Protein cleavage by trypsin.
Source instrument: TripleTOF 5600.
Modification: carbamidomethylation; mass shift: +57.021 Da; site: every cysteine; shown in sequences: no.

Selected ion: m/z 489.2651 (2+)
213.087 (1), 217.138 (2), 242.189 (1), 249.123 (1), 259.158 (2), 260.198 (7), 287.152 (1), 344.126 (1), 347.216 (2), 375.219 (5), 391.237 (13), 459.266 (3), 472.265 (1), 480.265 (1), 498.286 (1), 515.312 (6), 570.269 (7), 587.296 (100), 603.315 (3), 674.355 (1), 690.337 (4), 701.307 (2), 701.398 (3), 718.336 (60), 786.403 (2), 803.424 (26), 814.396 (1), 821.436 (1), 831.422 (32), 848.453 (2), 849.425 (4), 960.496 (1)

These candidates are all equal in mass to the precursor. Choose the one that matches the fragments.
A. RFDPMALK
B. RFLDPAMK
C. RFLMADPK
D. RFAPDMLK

(D)

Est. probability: 99%
Identified fragments: 587.296 = b5 | 718.336 = b6 | 831.422 = b7 | 803.424 = y7-H2O | 391.237 = y3 | 260.198 = y2 | 570.269 = b5-NH3 | 375.219 = b3 | 690.337 = a6 | 603.315 = y5 | 701.307 = b6-NH3 | 347.216 = a3 | 287.152 = b2-NH3 | 821.436 = y7 | 344.126 = internal PDM | 213.087 = internal PD | 472.265 = b4 | 242.189 = y2-H2O | 814.396 = b7-NH3 | 674.355 = y6 | 480.265 = p-H2O^2+